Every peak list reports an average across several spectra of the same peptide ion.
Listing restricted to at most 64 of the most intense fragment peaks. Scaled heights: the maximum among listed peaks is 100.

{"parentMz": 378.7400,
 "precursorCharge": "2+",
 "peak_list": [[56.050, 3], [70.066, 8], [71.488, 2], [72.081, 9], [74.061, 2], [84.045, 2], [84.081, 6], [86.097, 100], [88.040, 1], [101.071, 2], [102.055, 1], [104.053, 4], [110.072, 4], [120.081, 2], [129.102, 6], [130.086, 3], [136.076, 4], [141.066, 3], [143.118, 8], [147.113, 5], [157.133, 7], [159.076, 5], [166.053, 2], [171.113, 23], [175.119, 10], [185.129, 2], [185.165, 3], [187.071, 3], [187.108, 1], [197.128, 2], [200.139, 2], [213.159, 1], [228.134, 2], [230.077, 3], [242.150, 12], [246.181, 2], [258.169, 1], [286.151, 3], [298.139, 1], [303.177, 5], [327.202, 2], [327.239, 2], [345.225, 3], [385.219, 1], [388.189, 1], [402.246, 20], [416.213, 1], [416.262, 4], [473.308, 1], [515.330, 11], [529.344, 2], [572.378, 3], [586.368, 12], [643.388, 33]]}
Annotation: 175.119: y1 +R; 303.177: y2 +Q; 402.246: y3 +V; 515.330: y4 +I; 258.169: y4++; 586.368: y5 +A; 643.388: y6 +G; 171.113: b2 +LG; 242.150: b3 +A; 286.151: y2-NH3; 385.219: y3-NH3; 143.118: a2; 157.133: internal AI-CO; 185.129: internal AI; 185.165: internal IV-CO; 200.139: internal VQ-CO; 213.159: internal IV; 228.134: internal VQ; 72.081: imm(V); 84.045: imm(Q-NH3); 86.097: imm(L/I); 101.071: imm(Q)
Ranking: {"LGAIVQR": "near certain"}
Molecular formula: C33H61N11O9 | Calculated monoisotopic mass: 755.4654 Da | Source protein: Regulatory ATPase RavA (ravA, P31473) | Protein positions: 316-322 | Order not fixed by the main ion series: none

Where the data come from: Species: Escherichia coli. Fragmented by HCD.